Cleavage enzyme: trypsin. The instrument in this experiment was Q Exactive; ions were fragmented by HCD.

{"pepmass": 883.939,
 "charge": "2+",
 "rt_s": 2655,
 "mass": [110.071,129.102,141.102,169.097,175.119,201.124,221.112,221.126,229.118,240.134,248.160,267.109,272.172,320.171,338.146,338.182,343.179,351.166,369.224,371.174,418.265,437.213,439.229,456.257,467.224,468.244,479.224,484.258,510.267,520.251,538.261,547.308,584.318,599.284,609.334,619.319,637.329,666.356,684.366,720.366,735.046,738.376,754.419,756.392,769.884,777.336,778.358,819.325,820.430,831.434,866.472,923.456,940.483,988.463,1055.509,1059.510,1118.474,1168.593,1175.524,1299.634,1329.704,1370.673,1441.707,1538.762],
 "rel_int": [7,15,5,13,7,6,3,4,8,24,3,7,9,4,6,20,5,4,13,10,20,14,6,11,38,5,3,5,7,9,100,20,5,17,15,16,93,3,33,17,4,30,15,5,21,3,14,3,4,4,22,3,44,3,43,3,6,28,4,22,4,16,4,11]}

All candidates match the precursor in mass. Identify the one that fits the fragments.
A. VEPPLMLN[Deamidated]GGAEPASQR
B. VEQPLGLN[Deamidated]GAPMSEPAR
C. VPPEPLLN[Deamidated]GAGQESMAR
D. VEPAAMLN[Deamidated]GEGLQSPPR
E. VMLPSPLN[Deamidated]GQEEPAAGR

The answer is VEPAAMLN[Deamidated]GEGLQSPPR, option D.

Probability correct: 0.99
Peak identities:
  175.119 y1 +R
  272.172 y2 +P
  369.224 y3 +P
  456.257 y4 +S
  584.318 y5 +Q
  754.419 y7 +GL
  940.483 y9 +GE
  1055.509 y10 +N[Deamidated]
  1168.593 y11 +L
  1299.634 y12 +M
  1370.673 y13 +A
  1441.707 y14 +A
  1538.762 y15 +P
  769.884 y15++
  229.118 b2 +VE
  468.244 b5 +PAA
  599.284 b6 +M
  439.229 y4-NH3
  923.456 y9-NH3
  201.124 a2
  240.134 internal PAA
  371.174 internal PAAM
  484.258 internal PAAML